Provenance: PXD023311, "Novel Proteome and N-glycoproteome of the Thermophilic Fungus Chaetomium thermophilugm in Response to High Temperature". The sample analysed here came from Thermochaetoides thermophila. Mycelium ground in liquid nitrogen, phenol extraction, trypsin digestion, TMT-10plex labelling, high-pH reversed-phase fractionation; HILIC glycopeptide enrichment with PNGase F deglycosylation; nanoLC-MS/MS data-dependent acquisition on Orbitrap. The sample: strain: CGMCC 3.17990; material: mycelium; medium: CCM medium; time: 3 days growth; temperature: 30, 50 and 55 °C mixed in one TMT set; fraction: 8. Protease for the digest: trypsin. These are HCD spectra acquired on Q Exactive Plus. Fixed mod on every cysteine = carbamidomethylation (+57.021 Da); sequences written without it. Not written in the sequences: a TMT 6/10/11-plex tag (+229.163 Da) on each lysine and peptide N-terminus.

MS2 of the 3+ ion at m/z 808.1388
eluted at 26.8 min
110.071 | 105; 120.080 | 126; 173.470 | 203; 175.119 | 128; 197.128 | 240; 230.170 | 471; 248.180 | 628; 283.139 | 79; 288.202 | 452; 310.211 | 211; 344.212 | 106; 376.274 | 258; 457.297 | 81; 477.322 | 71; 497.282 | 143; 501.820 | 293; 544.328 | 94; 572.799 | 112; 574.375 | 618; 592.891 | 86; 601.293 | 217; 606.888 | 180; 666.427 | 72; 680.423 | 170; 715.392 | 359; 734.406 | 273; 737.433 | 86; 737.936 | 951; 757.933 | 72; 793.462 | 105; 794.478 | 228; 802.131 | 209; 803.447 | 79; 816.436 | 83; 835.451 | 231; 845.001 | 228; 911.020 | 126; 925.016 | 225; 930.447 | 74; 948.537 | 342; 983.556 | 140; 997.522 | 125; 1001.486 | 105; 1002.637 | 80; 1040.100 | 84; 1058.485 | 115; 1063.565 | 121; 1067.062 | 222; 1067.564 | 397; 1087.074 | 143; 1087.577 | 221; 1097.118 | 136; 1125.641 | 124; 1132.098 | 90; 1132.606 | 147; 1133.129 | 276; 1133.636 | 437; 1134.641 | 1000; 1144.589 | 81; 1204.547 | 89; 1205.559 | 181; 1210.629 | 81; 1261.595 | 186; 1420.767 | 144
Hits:
1. NLSTKPLFDLTCPTK [almost certain, 99%]
Modified residues: only the fixed ones; Calculated monoisotopic mass: 2421.3910 Da; Bonds covered: 12 of 14; Protein: Uncharacterized protein (CTHT_0071830, G0SFR4); Position in protein: 301-315; Protein's organism: Chaetomium thermophilum; Order not shown by the fragments: T4-K5, P6-L7
Fragment matches:
m/z 120.080: imm F
m/z 230.170: whole tag
m/z 344.212: b1
m/z 376.274: y1
m/z 457.297: b2
m/z 477.322: y2
m/z 501.820: b5++
m/z 544.328: b3
m/z 574.375: y3
m/z 606.888: b7++
m/z 680.423: b8++
m/z 734.406: y4
m/z 737.936: b9++
m/z 794.478: b10++
m/z 802.131: precursor-H2O+++
m/z 835.451: y5
m/z 845.001: b11++
m/z 925.016: b12++
m/z 948.537: y6
m/z 983.556: y13++
m/z 1002.637: b5
m/z 1040.100: y14++
m/z 1063.565: y7
m/z 1210.629: y8
m/z 1420.767: y10